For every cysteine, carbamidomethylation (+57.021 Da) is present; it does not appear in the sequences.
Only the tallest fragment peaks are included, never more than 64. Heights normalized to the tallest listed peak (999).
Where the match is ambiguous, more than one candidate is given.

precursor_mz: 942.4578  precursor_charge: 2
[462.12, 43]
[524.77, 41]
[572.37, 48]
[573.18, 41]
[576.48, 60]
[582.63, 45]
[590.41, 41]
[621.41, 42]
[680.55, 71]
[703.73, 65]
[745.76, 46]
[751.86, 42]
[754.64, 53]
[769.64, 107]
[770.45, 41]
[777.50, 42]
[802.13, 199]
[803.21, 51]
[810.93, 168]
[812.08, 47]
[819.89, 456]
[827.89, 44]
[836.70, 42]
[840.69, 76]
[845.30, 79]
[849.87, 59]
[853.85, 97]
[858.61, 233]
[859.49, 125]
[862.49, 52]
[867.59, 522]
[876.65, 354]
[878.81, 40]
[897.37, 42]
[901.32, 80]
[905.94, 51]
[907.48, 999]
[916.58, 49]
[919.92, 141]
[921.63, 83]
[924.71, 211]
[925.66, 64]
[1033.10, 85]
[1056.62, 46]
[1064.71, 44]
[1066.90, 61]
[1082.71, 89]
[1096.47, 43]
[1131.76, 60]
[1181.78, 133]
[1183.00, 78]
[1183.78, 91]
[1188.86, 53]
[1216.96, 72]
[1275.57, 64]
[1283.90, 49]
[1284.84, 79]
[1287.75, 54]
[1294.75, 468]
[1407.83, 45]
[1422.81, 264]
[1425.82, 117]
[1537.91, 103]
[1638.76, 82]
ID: TEDINQTK[Label:13C(6)15N(2)]QDIQDTLN
Certainty: 0.99
Modifications: a heavy SILAC label on K8; Elemental formula: C70[13C]6H126N20[15N]2O33; Precursor mass error: +0.6 ppm; Intensity explained: 41%; Backbone bonds with an ion: 9 of 15; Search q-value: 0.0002; Precursor neutral mass: 1882.901 Da
Assigned peaks: y5 at 590.41, y9 at 1082.71, y10 at 1183.78, y12 at 1425.82, b10 at 1181.78, b11 at 1294.75, b12 at 1422.81, b13 at 1537.91, b13^2+ at 769.64, b14 at 1638.76, b14^2+ at 819.89, b15^2+ at 876.65, y5-18 at 572.37, y9-18 at 1064.71, y12-18 at 1407.83, b8-17 at 921.63, b15-18^2+ at 867.59

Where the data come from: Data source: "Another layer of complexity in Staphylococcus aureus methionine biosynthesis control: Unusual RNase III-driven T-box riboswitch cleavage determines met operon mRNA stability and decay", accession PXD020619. In terms of species, the sample is from Staphylococcus aureus subsp. aureus str. Newman. For digestion, trypsin was used. Ions fragmented via CID. Fragment masses are of low resolution, good to about 0.5 m/z.